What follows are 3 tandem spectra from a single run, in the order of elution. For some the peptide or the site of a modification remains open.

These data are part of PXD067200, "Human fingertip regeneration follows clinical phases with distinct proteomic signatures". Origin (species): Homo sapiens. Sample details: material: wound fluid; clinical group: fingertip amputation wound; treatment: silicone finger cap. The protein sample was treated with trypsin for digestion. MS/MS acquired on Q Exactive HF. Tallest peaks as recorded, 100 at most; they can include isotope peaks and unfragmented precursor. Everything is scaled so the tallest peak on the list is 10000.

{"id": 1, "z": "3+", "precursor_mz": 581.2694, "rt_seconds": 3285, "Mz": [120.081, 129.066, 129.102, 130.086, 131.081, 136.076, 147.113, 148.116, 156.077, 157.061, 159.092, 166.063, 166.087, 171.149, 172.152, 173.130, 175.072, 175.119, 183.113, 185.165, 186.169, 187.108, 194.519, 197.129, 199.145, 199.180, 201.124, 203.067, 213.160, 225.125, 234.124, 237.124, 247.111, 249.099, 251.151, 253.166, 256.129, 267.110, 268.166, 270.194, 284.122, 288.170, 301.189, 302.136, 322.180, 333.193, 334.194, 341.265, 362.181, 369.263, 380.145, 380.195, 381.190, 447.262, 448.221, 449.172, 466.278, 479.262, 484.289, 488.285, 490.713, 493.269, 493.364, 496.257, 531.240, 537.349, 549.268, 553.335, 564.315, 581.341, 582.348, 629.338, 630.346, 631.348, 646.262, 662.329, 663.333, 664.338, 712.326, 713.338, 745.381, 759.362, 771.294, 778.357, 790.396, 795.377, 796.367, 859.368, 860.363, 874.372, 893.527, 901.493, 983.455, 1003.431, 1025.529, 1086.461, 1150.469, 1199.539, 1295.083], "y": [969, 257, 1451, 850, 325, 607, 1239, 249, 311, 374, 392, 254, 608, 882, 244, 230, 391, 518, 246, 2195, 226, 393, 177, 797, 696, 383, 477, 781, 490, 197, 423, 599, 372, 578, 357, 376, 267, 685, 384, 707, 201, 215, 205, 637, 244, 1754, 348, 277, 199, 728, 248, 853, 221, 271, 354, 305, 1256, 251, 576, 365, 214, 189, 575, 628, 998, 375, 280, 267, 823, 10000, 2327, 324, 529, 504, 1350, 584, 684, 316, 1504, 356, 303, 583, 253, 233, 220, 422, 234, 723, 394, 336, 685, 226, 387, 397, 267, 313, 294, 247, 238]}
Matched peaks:
y1-H2O	129.102
y1-NH3	130.086
y1	147.113
y1 13C	148.116
a2	185.165
a2 13C	186.169
b2	213.160
int. IEH-H2O	362.181
int. IEH	380.195
b4	479.262
y5	531.240
y6	646.262
y7	759.362
y8	874.372
b8	983.455
y9	1003.431
y10-CH4SO	1086.461
y10	1150.469
y11-CH4SO	1199.539
Call: VIEHIM(ox)EDLDTN(-nh3)ADK (70%) or something unlisted (30%)

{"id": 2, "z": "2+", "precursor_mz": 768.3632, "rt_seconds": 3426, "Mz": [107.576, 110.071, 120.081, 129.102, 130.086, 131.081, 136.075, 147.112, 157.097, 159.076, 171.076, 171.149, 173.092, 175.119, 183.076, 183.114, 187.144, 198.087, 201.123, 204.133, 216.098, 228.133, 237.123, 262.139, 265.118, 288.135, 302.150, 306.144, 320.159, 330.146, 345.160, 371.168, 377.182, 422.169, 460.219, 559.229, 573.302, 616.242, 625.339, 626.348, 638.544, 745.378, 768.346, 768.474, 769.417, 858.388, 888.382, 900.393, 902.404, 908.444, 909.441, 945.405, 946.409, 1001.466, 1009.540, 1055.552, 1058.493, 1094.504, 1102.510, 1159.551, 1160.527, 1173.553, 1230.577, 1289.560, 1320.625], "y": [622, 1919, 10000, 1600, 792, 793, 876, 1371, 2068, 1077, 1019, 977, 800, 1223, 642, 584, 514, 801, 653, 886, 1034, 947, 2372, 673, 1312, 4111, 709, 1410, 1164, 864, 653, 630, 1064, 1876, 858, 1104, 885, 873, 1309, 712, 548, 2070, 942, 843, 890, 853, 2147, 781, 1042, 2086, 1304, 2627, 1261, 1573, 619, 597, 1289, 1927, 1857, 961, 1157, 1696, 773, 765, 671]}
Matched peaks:
imm H	110.071
imm F	120.081
y1-H2O	129.102
y1-NH3	130.086
a2	131.081
y1	147.112
b2	159.076
int. AT	173.092
int. LS-H2O	183.114
int. LS	201.123
y2	262.139
b3-H2O	288.135
int. TFA-H2O	302.150
b3	306.144
int. TFA	320.159
b4	377.182
y3	422.169
b5-H2O	460.219
y4	559.229
b6-H2O	573.302
y7	945.405
y7 13C	946.409
y8	1058.493
y9	1159.551
y10	1230.577
Call: GTFATLSE(cam)LHC(cam)DK (45%) or GTFATLSELH(cam)C(cam)DK (30%) or something unlisted (25%)
Positional isomers that this scan does not fully resolve.

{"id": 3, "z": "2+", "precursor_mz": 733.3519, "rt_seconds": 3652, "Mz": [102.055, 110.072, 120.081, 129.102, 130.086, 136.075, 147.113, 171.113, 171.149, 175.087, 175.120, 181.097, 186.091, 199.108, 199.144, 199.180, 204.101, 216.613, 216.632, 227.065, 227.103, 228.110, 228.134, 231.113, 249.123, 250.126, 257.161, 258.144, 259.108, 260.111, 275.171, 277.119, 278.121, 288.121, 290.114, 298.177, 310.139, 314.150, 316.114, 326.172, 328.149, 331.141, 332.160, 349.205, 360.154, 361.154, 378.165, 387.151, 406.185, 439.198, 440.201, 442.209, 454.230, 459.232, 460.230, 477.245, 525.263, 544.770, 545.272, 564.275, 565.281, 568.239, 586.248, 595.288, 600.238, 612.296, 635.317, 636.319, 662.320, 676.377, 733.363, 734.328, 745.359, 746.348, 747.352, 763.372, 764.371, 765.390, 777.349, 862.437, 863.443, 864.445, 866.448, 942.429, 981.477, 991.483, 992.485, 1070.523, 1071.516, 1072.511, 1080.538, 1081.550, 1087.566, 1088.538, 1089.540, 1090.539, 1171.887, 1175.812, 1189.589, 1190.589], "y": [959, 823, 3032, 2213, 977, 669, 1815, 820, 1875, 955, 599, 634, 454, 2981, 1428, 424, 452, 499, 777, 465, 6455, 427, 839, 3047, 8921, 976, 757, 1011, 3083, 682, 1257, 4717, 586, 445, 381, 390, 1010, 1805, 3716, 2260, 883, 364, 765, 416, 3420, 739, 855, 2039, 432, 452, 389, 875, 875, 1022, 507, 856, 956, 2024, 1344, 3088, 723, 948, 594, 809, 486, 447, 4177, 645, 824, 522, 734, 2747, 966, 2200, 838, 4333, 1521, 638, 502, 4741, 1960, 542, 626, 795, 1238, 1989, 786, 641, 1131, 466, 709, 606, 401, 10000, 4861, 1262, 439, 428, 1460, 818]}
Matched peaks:
a1	102.055
imm F	120.081
y1-H2O	129.102
y1-NH3	130.086
y1	147.113
int. TP-CO	171.113
int. TP-H2O	181.097
int. TP	199.108
int. PE	227.103
int. VQ	228.134
a2	249.123
a2 13C	250.126
y2-H2O	257.161
y2-NH3	258.144
b2-H2O	259.108
b2-H2O 13C	260.111
y2	275.171
b2	277.119
b2 13C	278.121
int. SW(ox)	290.114
int. TPE-H2O	310.139
int. PEV	326.172
int. TPE	328.149
int. W(ox)Q	331.141
b3-H2O	360.154
b3	378.165
int. PEVQ	454.230
y3-H2O	459.232
y3	477.245
int. PEVQA	525.263
y9++	544.770
y9++ 13C	545.272
y4	564.275
y4 13C	565.281
b5-H2O	586.248
y10++	595.288
int. PEVQAS	612.296
y5	635.317
y5 13C	636.319
y6-H2O	745.359
y6-NH3	746.348
y6-NH3 13C	747.352
y6	763.372
y6 13C	764.371
y7	862.437
y7 13C	863.443
y7 13C2	864.445
y8	991.483
y8 13C	992.485
y9-H2O	1070.523
y9-NH3	1071.516
y9-NH3 13C	1072.511
y9	1088.538
y9 13C	1089.540
y9 13C2	1090.539
y10	1189.589
y10 13C	1190.589
Call: EFTPEVQASW(ox)QK (90%)
Elemental formula: C66H96N16O22; Monoisotopic mass: 1464.6885 Da; Bonds covered: 10 of 11